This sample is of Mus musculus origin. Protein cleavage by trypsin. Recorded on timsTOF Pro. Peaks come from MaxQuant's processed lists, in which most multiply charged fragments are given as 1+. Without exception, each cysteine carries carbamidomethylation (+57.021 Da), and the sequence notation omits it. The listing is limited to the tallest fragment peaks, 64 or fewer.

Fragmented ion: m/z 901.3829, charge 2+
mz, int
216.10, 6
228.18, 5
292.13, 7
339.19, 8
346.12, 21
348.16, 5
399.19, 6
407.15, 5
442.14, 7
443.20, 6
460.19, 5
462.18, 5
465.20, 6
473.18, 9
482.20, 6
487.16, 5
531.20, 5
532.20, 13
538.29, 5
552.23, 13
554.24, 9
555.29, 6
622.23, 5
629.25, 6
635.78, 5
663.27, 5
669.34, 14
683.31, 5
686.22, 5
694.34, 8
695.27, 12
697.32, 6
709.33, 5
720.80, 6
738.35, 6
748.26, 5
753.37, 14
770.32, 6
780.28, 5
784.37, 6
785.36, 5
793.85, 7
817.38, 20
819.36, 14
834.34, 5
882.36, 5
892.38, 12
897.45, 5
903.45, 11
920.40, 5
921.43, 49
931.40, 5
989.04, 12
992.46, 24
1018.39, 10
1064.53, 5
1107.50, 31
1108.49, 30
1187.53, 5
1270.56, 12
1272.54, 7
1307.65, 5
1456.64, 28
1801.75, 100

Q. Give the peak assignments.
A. 346.12 [b3] | 532.20 [b4] | 538.29 [y4] | 554.24 [y9++] | 635.78 [y10++] | 669.34 [y5] | 695.27 [b5] | 784.37 [y6] | 892.38 [precursor-H2O++] | 921.43 [y7] | 992.46 [y8] | 1018.39 [b8] | 1107.50 [y9] | 1270.56 [y10] | 1456.64 [y11] | 1801.75 [precursor]

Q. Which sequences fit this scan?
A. TDEWYDAHDMSIYR, probability 99%

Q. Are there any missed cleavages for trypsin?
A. Missed sites: 0.

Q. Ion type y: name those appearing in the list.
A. y4, y5, y6, y7, y8, y9, y10 and y11.

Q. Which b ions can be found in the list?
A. b3, b4, b5 and b8.

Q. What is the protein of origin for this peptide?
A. Kelch-like protein 10 (Klhl10, Q9D5V2), residues 551 to 564.